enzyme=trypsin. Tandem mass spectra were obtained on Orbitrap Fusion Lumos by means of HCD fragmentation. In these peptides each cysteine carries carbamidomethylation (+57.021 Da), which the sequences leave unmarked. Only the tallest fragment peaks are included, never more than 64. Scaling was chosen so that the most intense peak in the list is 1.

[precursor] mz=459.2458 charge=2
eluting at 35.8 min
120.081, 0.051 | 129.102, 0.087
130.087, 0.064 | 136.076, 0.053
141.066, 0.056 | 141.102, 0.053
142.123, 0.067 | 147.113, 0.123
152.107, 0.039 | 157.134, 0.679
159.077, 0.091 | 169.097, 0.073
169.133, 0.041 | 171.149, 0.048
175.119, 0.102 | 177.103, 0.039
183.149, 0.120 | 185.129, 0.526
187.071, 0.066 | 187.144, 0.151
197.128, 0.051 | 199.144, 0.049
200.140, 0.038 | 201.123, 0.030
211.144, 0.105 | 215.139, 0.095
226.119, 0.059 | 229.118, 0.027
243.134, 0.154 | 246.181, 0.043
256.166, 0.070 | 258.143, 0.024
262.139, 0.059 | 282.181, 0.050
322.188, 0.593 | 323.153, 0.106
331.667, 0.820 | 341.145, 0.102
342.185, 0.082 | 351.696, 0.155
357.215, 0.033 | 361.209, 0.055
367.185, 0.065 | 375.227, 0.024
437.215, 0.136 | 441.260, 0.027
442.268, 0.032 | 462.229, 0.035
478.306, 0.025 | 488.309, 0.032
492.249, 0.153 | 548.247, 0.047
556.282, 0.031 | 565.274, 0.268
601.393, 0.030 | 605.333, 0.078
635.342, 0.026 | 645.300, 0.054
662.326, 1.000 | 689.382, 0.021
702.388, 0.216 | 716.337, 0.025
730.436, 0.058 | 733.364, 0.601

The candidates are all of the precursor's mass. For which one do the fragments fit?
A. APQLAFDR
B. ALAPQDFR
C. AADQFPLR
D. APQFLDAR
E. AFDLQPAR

Best fit: B
Matched b and y ions stand at 3 for A, 10 for B, 1 for C, 2 for D and 1 for E.

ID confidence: high, 99%
Identified fragments: 662.33 -> y5, 331.67 -> y5^2, 157.13 -> a2, 733.36 -> y6, 322.19 -> y2, 185.13 -> b2, 565.27 -> y4, 437.22 -> y3, 323.15 -> y5-NH3^2, 341.15 -> int PQD, 175.12 -> y1, 169.10 -> int AP, 256.17 -> b3, 367.19 -> y6^2, 226.12 -> int PQ, 645.30 -> y5-NH3, 141.10 -> int AP-CO, 120.08 -> imm F, 282.18 -> int LAP, 548.25 -> y4-NH3, 716.34 -> y6-NH3